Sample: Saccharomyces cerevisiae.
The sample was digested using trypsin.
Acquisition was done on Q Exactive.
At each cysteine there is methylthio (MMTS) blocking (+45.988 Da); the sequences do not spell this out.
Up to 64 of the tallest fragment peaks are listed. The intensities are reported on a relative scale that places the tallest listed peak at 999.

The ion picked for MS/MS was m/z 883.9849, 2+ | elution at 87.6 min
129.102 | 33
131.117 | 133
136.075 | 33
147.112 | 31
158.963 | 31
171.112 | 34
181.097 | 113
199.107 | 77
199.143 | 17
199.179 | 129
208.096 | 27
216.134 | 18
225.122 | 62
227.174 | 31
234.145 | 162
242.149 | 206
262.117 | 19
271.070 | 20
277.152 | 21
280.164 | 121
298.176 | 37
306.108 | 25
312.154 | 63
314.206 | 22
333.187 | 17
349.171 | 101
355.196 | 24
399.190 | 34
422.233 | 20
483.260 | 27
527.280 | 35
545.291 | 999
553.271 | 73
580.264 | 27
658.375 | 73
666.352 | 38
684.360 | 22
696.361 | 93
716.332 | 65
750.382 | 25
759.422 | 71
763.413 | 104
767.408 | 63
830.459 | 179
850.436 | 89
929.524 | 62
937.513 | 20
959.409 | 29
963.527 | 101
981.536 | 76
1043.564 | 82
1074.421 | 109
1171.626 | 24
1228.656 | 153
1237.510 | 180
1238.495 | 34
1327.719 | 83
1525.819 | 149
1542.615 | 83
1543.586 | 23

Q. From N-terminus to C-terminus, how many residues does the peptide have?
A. Peptide length = 17 residues.

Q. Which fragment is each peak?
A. [(147.112, "y(1) +K"), (234.145, "y(2) +S"), (349.171, "y(3) +D"), (545.291, "y(5) +PV"), (658.375, "y(6) +I"), (759.422, "y(7) +T"), (830.459, "y(8) +A"), (929.524, "y(9) +V"), (1043.564, "y(10) +N"), (1171.626, "y(11) +Q"), (1228.656, "y(12) +G"), (1327.719, "y(13) +V"), (1525.819, "y(15) +PT"), (763.413, "y(15)++"), (242.149, "b(2) +IQ"), (937.513, "b(9)"), (129.102, "y(1)-H2O"), (216.134, "y(2)-H2O"), (527.280, "y(5)-H2O"), (225.122, "b(2)-NH3"), (171.112, "VA internal"), (181.097, "PT-H2O internal"), (199.107, "PT internal"), (280.164, "PTV-H2O internal"), (298.176, "PTV internal"), (312.154, "PVD internal"), (355.196, "PTVG internal")]

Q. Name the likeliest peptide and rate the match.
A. IQPTVGQNVATIPVDSK (confidence 0.99)